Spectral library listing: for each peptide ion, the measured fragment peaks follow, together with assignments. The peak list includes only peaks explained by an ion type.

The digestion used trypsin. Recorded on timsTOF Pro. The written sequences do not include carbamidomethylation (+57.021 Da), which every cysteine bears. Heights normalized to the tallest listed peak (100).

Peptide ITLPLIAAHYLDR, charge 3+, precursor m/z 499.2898
372.161	15	internal AHY
403.227	26	y3
407.268	23	b4-H2O
566.300	69	y4
686.326	10	y5-NH3
703.343	22	y5
774.384	53	y6
845.425	100	y7
958.509	45	y8
1071.581	20	y9
Reliability: very high, 99%

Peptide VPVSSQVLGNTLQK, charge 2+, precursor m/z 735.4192
257.158	2	y2-H2O
258.141	3	y2-NH3
275.171	4	y2
284.160	3	internal PVS
371.190	3	internal PVSS
383.228	2	b4
388.251	3	y3
452.249	2	b5-H2O
470.260	1	b5
489.308	2	y4
499.249	8	internal PVSSQ
579.302	3	y11-NH3(2+)
581.289	1	b6-NH3
598.315	16	b6
603.339	2	y5
660.365	31	y6
685.884	35	y13(2+)
697.384	15	b7
773.449	39	y7
810.463	6	b8
854.499	1	y8-H2O
855.487	1	y8-NH3
867.482	2	b9
872.515	25	y8
964.499	3	b10-NH3
981.546	1	b10
982.552	8	y9-H2O
1000.580	10	y9
1064.568	8	b11-H2O
1069.587	4	y10-H2O
1082.592	1	b11
1087.601	13	y10
1157.608	2	y11-NH3
1174.638	37	y11
1195.658	2	b12
1273.713	5	y12
1274.711	6	y12 isotope
1352.740	15	y13-H2O
1370.771	4	y13
1469.827	100	parent
Reliability: very high, 99%